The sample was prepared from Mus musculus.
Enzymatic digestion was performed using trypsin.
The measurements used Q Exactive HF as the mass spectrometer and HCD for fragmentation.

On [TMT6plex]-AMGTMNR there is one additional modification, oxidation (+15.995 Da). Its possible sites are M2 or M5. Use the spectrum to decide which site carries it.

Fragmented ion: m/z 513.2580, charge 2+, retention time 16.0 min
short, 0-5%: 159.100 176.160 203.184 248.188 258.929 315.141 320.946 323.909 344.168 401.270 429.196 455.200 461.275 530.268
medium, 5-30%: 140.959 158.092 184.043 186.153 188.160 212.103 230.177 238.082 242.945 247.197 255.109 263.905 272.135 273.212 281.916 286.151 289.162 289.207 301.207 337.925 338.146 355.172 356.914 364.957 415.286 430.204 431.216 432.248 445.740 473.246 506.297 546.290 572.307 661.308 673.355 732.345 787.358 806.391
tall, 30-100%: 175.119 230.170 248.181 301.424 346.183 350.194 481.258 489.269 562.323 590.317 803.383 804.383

With the modification at M5, the peptide reads [TMT6plex]-AMGTM[Oxidation]NR. Modification at M5 explains b2 at 432.248, b3 at 489.269 and b4 at 590.317; modification at M2 does not.

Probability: 98%
Peak identities: 158.092 is y1-NH3, 175.119 is y1, 230.170 is intact tag, 272.135 is y2-NH3, 273.212 is a1, 289.162 is y2, 301.207 is b1, 432.248 is b2, 461.275 is a3, 473.246 is y4-CH4SO, 481.258 is precursor-CH4SO++, 489.269 is b3, 530.268 is y5-CH4SO, 562.323 is a4, 572.307 is b4-H2O, 590.317 is b4, 661.308 is y6-CH4SO, 673.355 is b5-CH4SO